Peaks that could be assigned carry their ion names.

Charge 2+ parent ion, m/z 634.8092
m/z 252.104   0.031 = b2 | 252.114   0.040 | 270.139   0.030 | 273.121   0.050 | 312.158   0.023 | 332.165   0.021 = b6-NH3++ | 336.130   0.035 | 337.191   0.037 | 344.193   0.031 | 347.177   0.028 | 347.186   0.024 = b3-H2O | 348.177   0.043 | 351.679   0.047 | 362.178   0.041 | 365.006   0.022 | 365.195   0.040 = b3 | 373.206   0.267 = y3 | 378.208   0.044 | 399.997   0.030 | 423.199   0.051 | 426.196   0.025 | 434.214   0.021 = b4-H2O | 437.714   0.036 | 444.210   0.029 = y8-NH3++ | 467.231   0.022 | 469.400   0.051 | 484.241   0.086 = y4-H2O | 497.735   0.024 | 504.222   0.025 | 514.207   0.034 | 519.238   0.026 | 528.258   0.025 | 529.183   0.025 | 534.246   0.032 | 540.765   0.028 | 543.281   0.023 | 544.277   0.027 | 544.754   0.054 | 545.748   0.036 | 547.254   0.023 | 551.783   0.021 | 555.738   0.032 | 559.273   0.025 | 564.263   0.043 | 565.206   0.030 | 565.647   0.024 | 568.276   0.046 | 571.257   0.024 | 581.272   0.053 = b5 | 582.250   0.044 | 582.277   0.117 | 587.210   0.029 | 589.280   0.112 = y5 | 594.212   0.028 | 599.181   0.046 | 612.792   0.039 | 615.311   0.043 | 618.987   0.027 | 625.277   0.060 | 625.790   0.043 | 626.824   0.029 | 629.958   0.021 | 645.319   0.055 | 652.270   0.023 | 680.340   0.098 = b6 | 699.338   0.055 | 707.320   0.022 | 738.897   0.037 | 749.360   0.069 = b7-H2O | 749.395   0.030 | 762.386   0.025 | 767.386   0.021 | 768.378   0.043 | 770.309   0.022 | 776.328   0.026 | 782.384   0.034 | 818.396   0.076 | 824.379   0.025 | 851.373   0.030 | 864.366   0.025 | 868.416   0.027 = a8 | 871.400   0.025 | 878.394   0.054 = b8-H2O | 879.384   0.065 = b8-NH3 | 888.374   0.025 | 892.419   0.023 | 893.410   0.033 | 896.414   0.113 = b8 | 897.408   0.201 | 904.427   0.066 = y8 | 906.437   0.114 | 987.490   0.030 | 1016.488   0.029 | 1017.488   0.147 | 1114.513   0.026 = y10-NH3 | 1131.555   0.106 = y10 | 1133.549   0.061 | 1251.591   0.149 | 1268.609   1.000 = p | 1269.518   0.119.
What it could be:
#1 HNISEVSEPEK (confidence 0.99)
Modifications: none
Formula: C53H85N15O21
Precursor mass error: -0.5 ppm
Explained intensity: 41%
Bond coverage: 6 of 10
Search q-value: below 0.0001
From protein: Mitochondrial import inner membrane translocase subunit tim54 (tim54, O94624)
Location: 121-131
Order not shown by the fragments: S4-E5, S7-E8, P9-K11

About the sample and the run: Organism of origin: Schizosaccharomyces pombe 927. The sample: material: mitochondria; extract: anti-cMyc immunoprecipitate. Digested with trypsin. The instrument used was timsTOF Pro.